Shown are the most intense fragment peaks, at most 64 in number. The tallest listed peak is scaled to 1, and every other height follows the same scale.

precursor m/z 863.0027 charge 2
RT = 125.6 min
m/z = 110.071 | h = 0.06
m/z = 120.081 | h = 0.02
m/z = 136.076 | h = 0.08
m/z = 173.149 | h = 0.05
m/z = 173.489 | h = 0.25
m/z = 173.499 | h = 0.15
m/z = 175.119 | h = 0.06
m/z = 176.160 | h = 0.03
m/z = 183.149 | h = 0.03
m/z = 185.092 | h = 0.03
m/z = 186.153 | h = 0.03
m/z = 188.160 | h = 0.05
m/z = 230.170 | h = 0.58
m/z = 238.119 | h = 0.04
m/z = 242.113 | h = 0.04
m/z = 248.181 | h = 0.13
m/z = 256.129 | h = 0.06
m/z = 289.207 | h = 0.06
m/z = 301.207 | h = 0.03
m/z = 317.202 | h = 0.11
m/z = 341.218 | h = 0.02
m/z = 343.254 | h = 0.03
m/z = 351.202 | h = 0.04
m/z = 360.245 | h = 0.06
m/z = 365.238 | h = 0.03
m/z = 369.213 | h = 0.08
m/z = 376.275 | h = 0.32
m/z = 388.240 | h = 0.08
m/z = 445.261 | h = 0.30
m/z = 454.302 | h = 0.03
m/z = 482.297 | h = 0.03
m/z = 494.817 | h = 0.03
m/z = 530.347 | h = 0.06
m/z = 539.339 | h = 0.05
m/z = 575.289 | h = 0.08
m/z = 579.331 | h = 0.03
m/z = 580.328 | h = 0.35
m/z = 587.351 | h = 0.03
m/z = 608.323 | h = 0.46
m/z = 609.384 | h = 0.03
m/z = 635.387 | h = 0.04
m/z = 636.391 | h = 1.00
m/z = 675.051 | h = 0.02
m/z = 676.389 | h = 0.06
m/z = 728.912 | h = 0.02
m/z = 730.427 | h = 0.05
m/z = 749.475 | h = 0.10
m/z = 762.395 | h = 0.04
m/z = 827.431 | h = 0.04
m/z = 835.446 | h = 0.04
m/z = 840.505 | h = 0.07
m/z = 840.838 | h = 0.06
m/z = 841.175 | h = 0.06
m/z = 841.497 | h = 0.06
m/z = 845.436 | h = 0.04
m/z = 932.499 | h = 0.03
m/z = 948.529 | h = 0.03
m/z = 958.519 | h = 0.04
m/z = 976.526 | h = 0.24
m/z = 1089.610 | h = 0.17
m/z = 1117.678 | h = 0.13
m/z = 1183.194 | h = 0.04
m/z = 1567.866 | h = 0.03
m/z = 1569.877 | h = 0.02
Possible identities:
1) [+229.1629]-SAGYPGTLIPYK[+229.1629], 0.99
Mods: a TMT 6/10/11-plex tag on the N-terminus and a TMT 6/10/11-plex tag on K12
Intensity explained: 69%
Residues the ladder does not order: P5-G6, T7-L8
What each peak is: 636.391 -> y3, 230.170 -> intact tag, 608.323 -> b4, 580.328 -> a4, 376.275 -> y1, 445.261 -> b3, 976.526 -> b8, 1089.610 -> b9, 1117.678 -> y8, 317.202 -> b1, 749.475 -> y4, 388.240 -> b2, 369.213 -> internal-PGTL, 136.076 -> imm(Y), 289.207 -> a1, 360.245 -> a2, 256.129 -> internal-PGT, 539.339 -> y2, 762.395 -> b6, 958.519 -> b8-H2O, 238.119 -> internal-PGT-H2O, 845.436 -> b7-H2O, 948.529 -> a8, 482.297 -> internal-PGTLI

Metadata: Sample origin: Sus scrofa domesticus. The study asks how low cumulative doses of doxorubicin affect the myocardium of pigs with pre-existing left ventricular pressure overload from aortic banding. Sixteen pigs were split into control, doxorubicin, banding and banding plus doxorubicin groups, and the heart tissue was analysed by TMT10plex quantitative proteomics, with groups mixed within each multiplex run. The sample: strain: Large White; material: myocardial tissue. The digestion used trypsin. Fragmentation was carried out by HCD, with Orbitrap Fusion as the instrument.